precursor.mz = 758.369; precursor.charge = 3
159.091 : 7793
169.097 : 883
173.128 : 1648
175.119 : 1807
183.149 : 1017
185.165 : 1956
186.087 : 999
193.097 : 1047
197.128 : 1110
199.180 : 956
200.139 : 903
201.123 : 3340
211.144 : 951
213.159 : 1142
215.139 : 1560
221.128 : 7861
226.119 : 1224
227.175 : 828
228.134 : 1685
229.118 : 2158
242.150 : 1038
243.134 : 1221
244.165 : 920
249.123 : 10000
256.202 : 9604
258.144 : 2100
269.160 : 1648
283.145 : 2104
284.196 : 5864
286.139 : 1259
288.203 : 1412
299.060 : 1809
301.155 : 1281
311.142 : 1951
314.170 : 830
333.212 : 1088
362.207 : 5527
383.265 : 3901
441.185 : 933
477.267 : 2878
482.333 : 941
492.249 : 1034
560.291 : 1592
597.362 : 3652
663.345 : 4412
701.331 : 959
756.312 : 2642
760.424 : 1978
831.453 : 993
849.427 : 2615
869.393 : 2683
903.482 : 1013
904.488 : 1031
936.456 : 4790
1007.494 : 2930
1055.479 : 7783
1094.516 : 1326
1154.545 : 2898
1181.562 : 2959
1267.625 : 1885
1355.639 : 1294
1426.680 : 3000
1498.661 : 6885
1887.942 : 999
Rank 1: (cam)-LLVVDYATC(cam)SSASWWGSSVK (medium)
Neutral mass: 2272.085 Da
Fragment assignments:
  333.212 y3
  477.267 y5
  663.345 y6
  849.427 y7
  936.456 y8
  1007.494 y9
  1094.516 y10
  1181.562 y11
  284.196 b2
  383.265 b3
  482.333 b4
  597.362 b5
  760.424 b6
  831.453 b7
  256.202 a2
  314.170 VVD internal
  159.091 immonium W

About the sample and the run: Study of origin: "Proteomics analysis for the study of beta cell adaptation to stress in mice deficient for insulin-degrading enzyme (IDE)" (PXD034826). In terms of species, the sample is from Mus musculus. The study asks how deficiency of insulin-degrading enzyme (IDE) affects protein homeostasis and the unfolded protein response in pancreatic beta cells. Islets from three IDE knockout and three wild-type non-obese diabetic (NOD) mice were compared by label-free proteomics, each sample injected three times. The sample: strain: NOD; material: pancreatic islets. Proteins were proteolysed with trypsin. Instrument | timsTOF. Fragment peaks have been charge-reduced to 1+ wherever their charge could be determined.